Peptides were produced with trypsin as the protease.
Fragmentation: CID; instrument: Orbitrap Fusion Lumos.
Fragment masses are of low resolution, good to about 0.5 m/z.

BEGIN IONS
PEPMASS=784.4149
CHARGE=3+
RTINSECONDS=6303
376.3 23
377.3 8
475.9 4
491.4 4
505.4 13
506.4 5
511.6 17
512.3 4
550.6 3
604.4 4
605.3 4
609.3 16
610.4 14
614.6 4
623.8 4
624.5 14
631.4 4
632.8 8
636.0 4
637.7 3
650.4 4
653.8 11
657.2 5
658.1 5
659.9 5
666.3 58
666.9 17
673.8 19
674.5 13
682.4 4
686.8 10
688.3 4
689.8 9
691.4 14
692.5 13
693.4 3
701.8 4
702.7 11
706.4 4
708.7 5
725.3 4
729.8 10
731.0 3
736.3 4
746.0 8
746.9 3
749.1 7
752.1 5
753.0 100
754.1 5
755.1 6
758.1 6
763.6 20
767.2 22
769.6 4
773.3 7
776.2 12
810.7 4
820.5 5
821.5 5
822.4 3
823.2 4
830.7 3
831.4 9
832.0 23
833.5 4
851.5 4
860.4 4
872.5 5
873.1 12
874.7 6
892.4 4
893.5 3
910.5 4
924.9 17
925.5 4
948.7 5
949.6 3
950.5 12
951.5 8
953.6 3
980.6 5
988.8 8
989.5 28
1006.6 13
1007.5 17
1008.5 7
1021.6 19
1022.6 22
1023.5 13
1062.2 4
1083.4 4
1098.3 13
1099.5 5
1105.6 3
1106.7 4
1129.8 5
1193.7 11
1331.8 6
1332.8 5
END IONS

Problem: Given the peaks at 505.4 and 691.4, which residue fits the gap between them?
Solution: Observed 186.0, residue mass 186.1, matched to tryptophan (W).

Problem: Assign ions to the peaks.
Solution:
ion	m/z
y1	376.3
y2	505.4
y3	691.4
y4	820.5
y6	1006.6
y7	1105.6
y9(2+)	666.3
b3	609.3
b4	706.4
b7	1021.6
b7(2+)	511.6
b10(2+)	673.8
b13(2+)	831.4
y3-NH3	674.5
y6-NH3	989.5
y1 iso1	377.3
y2 iso1	506.4

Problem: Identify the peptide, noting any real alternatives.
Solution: [TMT6plex]-EHIPSVEPQVGEEWEK[TMT6plex]
How sure: 99%

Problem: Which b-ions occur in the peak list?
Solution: b3, b4, b7, b10 and b13.